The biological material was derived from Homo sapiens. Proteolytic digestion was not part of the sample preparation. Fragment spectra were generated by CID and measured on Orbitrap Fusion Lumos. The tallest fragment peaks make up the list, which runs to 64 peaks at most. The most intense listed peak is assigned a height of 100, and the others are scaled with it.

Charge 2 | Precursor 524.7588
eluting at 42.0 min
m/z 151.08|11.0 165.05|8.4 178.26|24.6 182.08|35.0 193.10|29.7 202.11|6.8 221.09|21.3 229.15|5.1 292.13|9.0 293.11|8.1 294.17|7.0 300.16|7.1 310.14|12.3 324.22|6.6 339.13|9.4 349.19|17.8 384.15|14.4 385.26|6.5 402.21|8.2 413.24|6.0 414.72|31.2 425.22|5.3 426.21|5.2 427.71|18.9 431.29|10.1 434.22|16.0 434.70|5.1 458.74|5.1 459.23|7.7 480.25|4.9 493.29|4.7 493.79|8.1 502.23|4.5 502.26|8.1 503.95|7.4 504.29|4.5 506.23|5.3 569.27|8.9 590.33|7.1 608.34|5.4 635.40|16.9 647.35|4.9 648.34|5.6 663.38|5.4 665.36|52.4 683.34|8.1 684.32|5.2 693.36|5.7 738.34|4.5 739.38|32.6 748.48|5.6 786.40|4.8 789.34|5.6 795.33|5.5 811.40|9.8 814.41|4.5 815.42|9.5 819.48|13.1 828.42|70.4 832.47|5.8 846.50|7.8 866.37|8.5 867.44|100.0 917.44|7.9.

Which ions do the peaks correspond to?
y1 (182.08) | y2 (310.14) | y4 (480.25) | y5 (608.34) | y6 (665.36) | y7 (828.42) | y7^2 (414.72) | b2 (221.09) | b3 (384.15) | b5 (569.27) | b7 (739.38) | b8 (867.44) | b8^2 (434.22) | y2-18 (292.13) | y2-17 (293.11) | y6-17 (648.34) | y7-17 (811.40) | b8-18^2 (425.22) | a2 (193.10) | internal YGK (349.19)

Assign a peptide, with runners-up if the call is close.
GYYGKGLQY (99%)

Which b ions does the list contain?
b2, b3, b5, b7 and b8.

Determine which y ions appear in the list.
y1, y2, y4, y5, y6 and y7.

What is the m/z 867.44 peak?
mz=867.44; ion=b8; description=the first 8 residues (GYYGKGLQ), charge 1+